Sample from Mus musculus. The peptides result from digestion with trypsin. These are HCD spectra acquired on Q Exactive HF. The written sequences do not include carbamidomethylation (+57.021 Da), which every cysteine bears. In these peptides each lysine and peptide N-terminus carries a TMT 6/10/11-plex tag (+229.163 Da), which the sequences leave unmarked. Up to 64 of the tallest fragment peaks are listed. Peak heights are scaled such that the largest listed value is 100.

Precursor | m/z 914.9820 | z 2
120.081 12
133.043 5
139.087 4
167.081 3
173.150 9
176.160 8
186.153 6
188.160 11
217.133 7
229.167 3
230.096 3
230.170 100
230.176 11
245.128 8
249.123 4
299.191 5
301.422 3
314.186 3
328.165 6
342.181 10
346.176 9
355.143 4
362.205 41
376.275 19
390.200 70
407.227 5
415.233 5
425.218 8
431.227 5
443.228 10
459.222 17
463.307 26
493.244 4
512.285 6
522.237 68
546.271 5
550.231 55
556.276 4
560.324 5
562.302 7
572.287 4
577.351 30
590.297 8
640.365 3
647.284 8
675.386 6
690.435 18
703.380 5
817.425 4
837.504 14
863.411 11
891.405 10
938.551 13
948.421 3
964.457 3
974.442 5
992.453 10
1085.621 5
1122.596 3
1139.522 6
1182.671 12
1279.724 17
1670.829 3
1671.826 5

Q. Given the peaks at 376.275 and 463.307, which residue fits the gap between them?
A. Gap 87.032: serine (S), residue mass 87.032.

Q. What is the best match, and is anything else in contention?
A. CCPPFTFLNSK
Match confidence: secure, 99%

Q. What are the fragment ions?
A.
  230.170 intact tag
  390.200 b1
  522.237 a2
  550.231 b2
  362.205 a1
  577.351 y3
  463.307 y2
  376.275 y1
  690.435 y4
  1279.724 y9
  837.504 y5
  938.551 y6
  120.081 immonium F
  1182.671 y8
  863.411 a5
  992.453 b6
  891.405 b5
  342.181 int PPF
  443.228 int PPFT
  346.176 int PFT
  590.297 int PPFTF
  647.284 b3
  245.128 int PF
  217.133 int PF-CO
  1139.522 b7
  328.165 int PFT-H2O
  703.380 int PPFTFL
  1085.621 y7
  133.043 immonium C(cam)
  560.324 y3-NH3
  974.442 b6-H2O
  249.123 int FT
  355.143 int CPP
  493.244 int PFTF
  964.457 a6
  640.365 y9^2+

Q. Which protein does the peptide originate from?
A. Myelin-associated oligodendrocyte basic protein (Mobp, Q9D2P8), residues 26 to 36.

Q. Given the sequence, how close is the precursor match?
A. By calculation the m/z is 914.9781, which means an error of +4.2 ppm.

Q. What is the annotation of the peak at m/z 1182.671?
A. m/z 1182.671 is identified as y8, representing the last 8 residues (PFTFLNSK), charge 1+.

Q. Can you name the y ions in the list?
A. y1, y2, y3, y4, y5, y6, y7, y8 and y9.